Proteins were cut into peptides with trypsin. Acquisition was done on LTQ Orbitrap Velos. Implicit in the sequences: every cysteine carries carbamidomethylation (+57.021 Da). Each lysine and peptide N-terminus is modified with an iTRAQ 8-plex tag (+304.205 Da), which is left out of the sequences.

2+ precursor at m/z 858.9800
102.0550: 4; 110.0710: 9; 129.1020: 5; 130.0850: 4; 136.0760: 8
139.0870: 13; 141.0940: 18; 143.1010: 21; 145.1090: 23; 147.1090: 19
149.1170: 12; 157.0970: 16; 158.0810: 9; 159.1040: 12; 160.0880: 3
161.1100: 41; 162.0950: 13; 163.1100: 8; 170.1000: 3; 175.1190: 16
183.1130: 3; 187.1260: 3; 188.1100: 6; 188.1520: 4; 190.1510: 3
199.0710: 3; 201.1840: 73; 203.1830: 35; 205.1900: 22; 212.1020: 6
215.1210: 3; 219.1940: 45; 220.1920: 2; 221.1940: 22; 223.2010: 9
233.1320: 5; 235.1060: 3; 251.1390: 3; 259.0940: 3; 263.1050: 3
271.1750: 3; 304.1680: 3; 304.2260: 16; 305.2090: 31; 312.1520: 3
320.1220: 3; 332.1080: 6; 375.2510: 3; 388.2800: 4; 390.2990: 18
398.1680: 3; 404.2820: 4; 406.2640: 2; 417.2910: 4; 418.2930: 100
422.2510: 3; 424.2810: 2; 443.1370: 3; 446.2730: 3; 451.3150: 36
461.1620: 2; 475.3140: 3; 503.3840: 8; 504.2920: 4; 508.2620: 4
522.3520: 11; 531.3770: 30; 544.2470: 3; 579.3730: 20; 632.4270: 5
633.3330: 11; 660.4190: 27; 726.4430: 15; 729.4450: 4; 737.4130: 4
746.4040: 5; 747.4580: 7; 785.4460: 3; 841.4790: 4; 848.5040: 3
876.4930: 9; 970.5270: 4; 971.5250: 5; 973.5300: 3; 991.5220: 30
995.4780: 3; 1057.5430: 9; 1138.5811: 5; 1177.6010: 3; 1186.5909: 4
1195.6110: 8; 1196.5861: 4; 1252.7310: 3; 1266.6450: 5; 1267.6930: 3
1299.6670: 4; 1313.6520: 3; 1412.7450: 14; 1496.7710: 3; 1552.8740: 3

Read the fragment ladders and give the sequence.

The precursor sits at m/z 858.9800 with charge 2+, so the neutral mass is 1715.945 Da.

y-ion ladder, read starting at the C-terminus, from H2O plus a proton (19.018):
y1 451.3150: +432.2972 = K(+304.21)
y2 522.3520: +71.0370 = A
y3 579.3730: +57.0210 = G
y4 726.4430: +147.0700 = F
y? 1057.5430: +331.1000 = a gap (residues unknown)
y? 1186.5909: +129.0479 = E
y? 1299.6670: +113.0761 = L/I
Remaining mass between the last y ion and MH+: 417.29 = L/I with the terminal +304.21

With a proton (1.007) as the starting point, the b ladder from the N-terminus reads:
b1 418.2930: +417.2857 = L/I with the terminal +304.21
b2 531.3770: +113.0840 = L/I
b3 660.4190: +129.0420 = E
b4 747.4580: +87.0390 = S
b5 876.4930: +129.0350 = E
b6 991.5220: +115.0290 = D
b7 1138.5811: +147.0591 = F
b8 1195.6110: +57.0299 = G
b9 1266.6450: +71.0340 = A
Between the last b ion and the whole peptide (MH+ - H2O): 432.30 = K(+304.21)

LLESEDFGAK is the matched peptide, and its calculated mass is 1715.956 Da. Telling L from I takes more than these masses.

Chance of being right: 99%
Assignments: y1 (451.3150) | y2 (522.3520) | y3 (579.3730) | y4 (726.4430) | y7 (1057.5430) | y8 (1186.5909) | y9 (1299.6670) | b1 (418.2930) | b2 (531.3770) | b3 (660.4190) | b4 (747.4580) | b5 (876.4930) | b6 (991.5220) | b7 (1138.5811) | b8 (1195.6110) | b9 (1266.6450) | b4-H2O (729.4450) | b8-H2O (1177.6010) | a1 (390.2990) | a2 (503.3840) | a3 (632.4270) | a5 (848.5040) | internal DFG (320.1220) | internal SED (332.1080) | imm(E) (102.0550) | cleaved tag (305.2090)